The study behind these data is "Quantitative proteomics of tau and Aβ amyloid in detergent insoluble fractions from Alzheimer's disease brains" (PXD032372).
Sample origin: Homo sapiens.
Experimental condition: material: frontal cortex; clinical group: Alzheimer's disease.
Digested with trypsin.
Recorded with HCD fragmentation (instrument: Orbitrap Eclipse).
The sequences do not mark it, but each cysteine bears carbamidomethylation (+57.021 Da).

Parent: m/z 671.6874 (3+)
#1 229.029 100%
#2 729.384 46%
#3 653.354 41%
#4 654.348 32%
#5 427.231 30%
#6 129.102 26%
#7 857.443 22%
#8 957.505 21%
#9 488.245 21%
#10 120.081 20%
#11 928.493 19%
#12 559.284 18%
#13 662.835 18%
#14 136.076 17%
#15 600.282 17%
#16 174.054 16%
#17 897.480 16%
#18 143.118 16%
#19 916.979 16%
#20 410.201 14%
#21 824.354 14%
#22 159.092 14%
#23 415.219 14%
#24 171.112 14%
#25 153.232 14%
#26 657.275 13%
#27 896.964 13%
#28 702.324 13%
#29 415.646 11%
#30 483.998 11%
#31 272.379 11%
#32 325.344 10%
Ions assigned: 488.245 -> y4, 559.284 -> y5 +A, 729.384 -> y7 +GL, 857.443 -> y8 +Q, 928.493 -> y9 +A, 957.505 -> b9, 654.348 -> y6-H2O, 662.835 -> b13-NH3^2+, 129.102 -> a2
Best candidate: VGSSM[Oxidation]RPLLQAQGLAPSER [good, 90%]
Modified residues: oxidation on M5 | Monoisotopic mass: 2012.0473 Da | Mass error: -3.4 ppm | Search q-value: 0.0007 | Protein: Protein bassoon (BSN, Q9UPA5)